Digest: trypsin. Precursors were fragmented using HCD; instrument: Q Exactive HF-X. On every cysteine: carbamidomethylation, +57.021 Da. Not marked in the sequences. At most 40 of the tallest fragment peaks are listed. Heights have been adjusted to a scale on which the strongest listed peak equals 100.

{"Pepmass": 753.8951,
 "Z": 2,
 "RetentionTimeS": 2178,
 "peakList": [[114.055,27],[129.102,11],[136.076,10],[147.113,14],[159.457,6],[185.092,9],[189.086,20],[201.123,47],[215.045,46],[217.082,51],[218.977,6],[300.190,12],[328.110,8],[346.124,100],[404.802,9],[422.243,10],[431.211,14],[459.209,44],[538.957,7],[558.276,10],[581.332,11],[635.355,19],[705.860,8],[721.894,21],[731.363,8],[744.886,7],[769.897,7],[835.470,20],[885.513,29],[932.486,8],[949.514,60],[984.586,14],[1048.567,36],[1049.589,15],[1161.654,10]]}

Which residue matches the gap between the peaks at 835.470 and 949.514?
Here the gap is 114.044, a match for asparagine (N) with its residue mass of 114.043.

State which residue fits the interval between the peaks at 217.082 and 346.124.
The match is glutamate (E): gap 129.042, residue mass 129.043.

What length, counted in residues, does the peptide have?
Residue count: 13.

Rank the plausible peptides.
SEELVNSINVM[Oxidation]KK
Estimated confidence: 0.99

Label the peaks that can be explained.
346.124	b3
949.514	y8
217.082	b2
201.123	internal SI
459.209	b4
885.513	y8-CH4SO
721.894	precursor-CH4SO++
189.086	a2
835.470	y7
635.355	y5
147.113	y1
984.586	y9-CH4SO
431.211	a4
581.332	y10++
129.102	y1-H2O
558.276	b5
422.243	y3
328.110	b3-H2O
932.486	y8-NH3
744.886	precursor-H2O++

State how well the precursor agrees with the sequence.
-0.2 ppm, based on a calculated m/z of 753.8952.